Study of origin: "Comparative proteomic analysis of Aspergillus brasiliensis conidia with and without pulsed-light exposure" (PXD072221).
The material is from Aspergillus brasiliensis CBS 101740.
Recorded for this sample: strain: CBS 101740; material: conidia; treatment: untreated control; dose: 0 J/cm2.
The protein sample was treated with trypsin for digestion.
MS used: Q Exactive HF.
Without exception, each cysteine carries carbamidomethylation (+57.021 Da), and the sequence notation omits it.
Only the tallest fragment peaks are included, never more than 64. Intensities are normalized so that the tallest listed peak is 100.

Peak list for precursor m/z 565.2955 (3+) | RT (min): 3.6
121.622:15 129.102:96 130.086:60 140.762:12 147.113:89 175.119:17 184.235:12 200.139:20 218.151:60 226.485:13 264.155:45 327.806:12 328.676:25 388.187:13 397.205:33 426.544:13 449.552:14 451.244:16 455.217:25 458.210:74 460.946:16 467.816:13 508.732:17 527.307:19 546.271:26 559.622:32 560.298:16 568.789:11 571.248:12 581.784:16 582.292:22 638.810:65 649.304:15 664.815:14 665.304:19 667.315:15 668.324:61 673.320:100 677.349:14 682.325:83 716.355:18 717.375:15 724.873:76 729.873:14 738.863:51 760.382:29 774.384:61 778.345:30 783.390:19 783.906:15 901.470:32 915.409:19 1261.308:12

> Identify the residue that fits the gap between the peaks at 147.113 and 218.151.
The two peaks differ by 71.038; this matches alanine (A), residue mass 71.037.

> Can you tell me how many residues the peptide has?
15 amino acid residues.

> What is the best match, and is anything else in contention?
RVRDEHPSNANSLAK
Estimated confidence: very high, 99%
Not ruled out: none found

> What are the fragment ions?
147.113 [y(1)]; 218.151 [y(2)]; 717.375 [y(7)]; 901.470 [y(9)]; 451.244 [y(9)^2]; 527.307 [b(4)]; 264.155 [b(4)^2]; 328.676 [b(5)^2]; 397.205 [b(6)^2]; 546.271 [b(9)^2]; 581.784 [b(10)^2]; 638.810 [b(11)^2]; 682.325 [b(12)^2]; 738.863 [b(13)^2]; 774.384 [b(14)^2]; 129.102 [y(1)-18]; 130.086 [y(1)-17]; 200.139 [y(2)-18]; 760.382 [y(14)-18^2]; 673.320 [b(12)-18^2]; 729.873 [b(13)-18^2]; 559.622 [prec-17^3]; 571.248 [int(PSNANS)]

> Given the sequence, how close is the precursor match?
That is an error of -0.5 ppm, since the calculated m/z is 565.2958.

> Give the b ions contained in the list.
b4, b5, b6, b9, b10, b11, b12, b13 and b14.

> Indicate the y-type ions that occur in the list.
y1, y2, y7 and y9.